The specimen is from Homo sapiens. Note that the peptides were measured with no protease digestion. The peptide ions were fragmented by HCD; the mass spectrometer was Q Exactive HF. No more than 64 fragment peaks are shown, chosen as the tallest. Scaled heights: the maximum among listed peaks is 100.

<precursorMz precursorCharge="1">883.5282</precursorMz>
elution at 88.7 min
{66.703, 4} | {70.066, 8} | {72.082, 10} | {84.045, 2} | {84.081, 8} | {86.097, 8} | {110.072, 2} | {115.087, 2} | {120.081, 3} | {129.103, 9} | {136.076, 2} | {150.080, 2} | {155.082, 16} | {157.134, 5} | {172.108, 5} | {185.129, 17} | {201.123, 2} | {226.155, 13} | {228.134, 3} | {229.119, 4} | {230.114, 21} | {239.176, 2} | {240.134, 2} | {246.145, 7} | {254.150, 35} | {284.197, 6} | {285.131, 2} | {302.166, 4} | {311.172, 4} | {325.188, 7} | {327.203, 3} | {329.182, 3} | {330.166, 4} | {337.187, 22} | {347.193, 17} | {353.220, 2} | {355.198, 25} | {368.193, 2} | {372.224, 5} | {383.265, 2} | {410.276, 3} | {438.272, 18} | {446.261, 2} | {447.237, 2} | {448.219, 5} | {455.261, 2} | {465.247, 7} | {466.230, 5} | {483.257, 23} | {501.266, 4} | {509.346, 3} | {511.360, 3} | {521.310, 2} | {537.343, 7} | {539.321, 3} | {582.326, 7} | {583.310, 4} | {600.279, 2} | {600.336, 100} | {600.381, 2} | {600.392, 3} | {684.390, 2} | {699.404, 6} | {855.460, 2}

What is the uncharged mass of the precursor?
First m/z − 1.00728, then × 1: 882.521 Da.

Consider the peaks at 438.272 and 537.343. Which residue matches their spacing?
A residue mass of 99.068, that of valine (V), matches the observed gap of 99.071.

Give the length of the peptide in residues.
Residues: 9.

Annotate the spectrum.
70.07 (imm P), 72.08 (imm V), 84.05 (imm Q-NH3), 86.10 (imm L/I), 155.08 (internal PG), 157.13 (a2), 185.13 (b2), 201.12 (internal VT), 228.13 (y2-H2O), 230.11 (internal TQ), 246.15 (y2), 254.15 (internal VPG), 284.20 (b3), 329.18 (y3-H2O), 347.19 (y3), 353.22 (internal VPGV), 355.20 (internal PGVT), 410.28 (a5), 438.27 (b5), 446.26 (y4), 483.26 (internal PGVTQ), 509.35 (a6), 537.34 (b6), 582.33 (y6-H2O), 583.31 (y6-NH3), 600.34 (y6), 699.40 (y7)

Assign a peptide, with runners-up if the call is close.
ALVPGVTQV, 99%

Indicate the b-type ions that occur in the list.
b2, b3, b5 and b6.

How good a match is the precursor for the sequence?
The calculated m/z comes out at 883.5247, for an error of +3.9 ppm.

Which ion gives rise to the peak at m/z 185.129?
The ion observed at m/z 185.129 is b2. It represents the first 2 residues (AL), charge 1+.

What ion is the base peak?
m/z 600.336 is due to y6, that is, the last 6 residues (PGVTQV), charge 1+.